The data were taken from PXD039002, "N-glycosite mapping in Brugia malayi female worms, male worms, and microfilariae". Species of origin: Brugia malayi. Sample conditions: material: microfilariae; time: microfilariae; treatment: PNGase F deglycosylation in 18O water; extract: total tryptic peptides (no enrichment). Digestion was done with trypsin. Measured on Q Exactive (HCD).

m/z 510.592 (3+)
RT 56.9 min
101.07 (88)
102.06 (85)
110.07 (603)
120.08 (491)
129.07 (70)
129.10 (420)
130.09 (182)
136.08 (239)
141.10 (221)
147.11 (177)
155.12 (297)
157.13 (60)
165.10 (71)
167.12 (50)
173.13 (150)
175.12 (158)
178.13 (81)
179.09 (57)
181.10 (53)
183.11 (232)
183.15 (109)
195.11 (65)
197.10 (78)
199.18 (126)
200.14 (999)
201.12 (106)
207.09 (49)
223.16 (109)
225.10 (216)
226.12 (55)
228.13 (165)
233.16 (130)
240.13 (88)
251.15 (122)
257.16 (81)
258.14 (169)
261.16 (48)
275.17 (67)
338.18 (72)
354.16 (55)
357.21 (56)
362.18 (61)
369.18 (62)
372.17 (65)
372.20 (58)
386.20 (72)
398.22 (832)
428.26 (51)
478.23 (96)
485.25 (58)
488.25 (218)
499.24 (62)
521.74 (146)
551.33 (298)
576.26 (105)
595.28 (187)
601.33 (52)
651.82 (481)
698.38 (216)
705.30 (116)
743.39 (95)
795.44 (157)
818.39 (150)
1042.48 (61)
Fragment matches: {"y1": 147.11, "y2": 275.17, "y5": 576.26, "y6": 705.30, "y7": 818.39, "y8++": 478.23, "y9": 1042.48, "y9++": 521.74, "y10++": 595.28, "y11++": 651.82, "b2": 228.13, "y1-H2O": 129.10, "y1-NH3": 130.09, "y2-H2O": 257.16, "y2-NH3": 258.14, "y3-H2O": 386.20, "a2": 200.14, "int(SH-CO)": 197.10, "int(SH-H2O)": 207.09, "int(HL-CO)": 223.16, "int(SH)": 225.10, "int(LF-CO)": 233.16, "int(HL)": 251.15, "int(LF)": 261.16, "int(SHL)": 338.18, "int(FSH-H2O)": 354.16, "int(FSH)": 372.17, "int(LFSH)": 485.25, "imm Q": 101.07, "imm E": 102.06, "imm H": 110.07, "imm F": 120.08}
Proposed peptide: NILFSHLEGDEQK
ID confidence: confident, 99%
Alternative assignments: nothing close
Modified residues: none
Share of listed intensity explained: 57%
Bonds covered: 9 of 12
Taxon: Brugia malayi
Precursor neutral mass: 1528.754 Da